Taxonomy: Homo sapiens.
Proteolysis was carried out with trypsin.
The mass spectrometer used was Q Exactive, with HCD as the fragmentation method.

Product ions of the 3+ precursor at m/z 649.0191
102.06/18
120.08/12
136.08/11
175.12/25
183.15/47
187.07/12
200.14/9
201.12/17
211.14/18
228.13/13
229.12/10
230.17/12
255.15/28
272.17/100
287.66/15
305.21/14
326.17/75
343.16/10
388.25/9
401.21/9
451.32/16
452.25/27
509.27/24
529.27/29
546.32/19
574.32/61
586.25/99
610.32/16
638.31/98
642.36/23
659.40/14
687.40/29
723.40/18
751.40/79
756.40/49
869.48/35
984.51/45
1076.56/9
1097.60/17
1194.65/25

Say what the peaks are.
[(175.12, "y1"), (272.17, "y2"), (401.21, "y3"), (529.27, "y4"), (642.36, "y5"), (756.40, "y6"), (869.48, "y7"), (984.51, "y8"), (1097.60, "y9"), (1194.65, "y10"), (452.25, "b1"), (509.27, "b2"), (638.31, "b3"), (751.40, "b4"), (1076.56, "b7"), (255.15, "y2-NH3"), (574.32, "b3-CH4SO"), (687.40, "b4-CH4SO"), (610.32, "a3"), (723.40, "a4"), (183.15, "LP-CO internal"), (187.07, "GE internal"), (200.14, "IN-CO internal"), (201.12, "LD-CO internal"), (211.14, "LP internal"), (228.13, "IN internal"), (229.12, "LD internal"), (326.17, "PLD internal"), (343.16, "DIN internal"), (102.06, "imm. E"), (305.21, "intact tag")]

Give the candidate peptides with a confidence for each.
[TMTpro]-M[Oxidation]GELPLDINIQEPR
Assignment confidence: firm
Alternative assignments: none

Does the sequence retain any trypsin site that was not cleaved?
There are none.